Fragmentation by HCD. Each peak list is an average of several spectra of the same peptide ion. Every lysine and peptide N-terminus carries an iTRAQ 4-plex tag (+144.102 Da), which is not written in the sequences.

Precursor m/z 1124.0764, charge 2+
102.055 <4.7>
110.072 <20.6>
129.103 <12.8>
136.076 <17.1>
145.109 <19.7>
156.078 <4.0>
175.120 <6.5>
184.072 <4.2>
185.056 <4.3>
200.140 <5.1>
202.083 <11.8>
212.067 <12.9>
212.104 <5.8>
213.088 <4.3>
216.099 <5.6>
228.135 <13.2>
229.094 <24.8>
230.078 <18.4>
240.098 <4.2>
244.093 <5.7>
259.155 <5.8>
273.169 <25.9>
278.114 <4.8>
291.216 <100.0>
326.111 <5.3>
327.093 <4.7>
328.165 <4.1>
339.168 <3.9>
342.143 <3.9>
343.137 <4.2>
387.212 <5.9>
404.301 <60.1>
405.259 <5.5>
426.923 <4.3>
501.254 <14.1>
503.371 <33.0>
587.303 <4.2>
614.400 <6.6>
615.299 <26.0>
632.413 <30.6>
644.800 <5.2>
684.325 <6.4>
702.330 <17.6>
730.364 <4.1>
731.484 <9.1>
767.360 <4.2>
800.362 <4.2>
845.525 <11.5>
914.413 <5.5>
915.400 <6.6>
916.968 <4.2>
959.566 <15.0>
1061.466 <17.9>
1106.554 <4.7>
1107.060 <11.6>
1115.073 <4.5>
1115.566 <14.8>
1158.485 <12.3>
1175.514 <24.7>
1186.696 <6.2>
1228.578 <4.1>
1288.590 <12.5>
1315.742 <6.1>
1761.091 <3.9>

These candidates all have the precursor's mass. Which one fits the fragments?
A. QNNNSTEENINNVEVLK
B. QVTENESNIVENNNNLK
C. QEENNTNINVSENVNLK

A = QNNNSTEENINNVEVLK. Series b and y, matched ions: 17 for A, 4 for B and 3 for C.

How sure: very strong
Peaks accounted for:
y1+ 291.216
y2+ 404.301
y3+ 503.371
y4+ 632.413
b4+ 615.299
b1+ 273.169
int NN 229.094
b9+ 1175.514
whole tag 145.109
b8+ 1061.466
b5+ 702.330
y7+ 959.566
precursor-NH3++ 1115.566
b3+ 501.254
int NI 228.135
b10+ 1288.590
b9-NH3+ 1158.485
int NS 202.083
y6+ 845.525
y5+ 731.484
y4-H2O+ 614.400
b7-NH3+ 915.400
b5-H2O+ 684.325
y9+ 1186.696
y10+ 1315.742
b2+ 387.212
int EN 244.093
int EN-CO 216.099
b7-H2O+ 914.413
int NI-CO 200.140
immonium E 102.055
precursor-H2O++ 1115.073
int NNN 343.137
int NS-H2O 184.072
a4+ 587.303
int NNV 328.165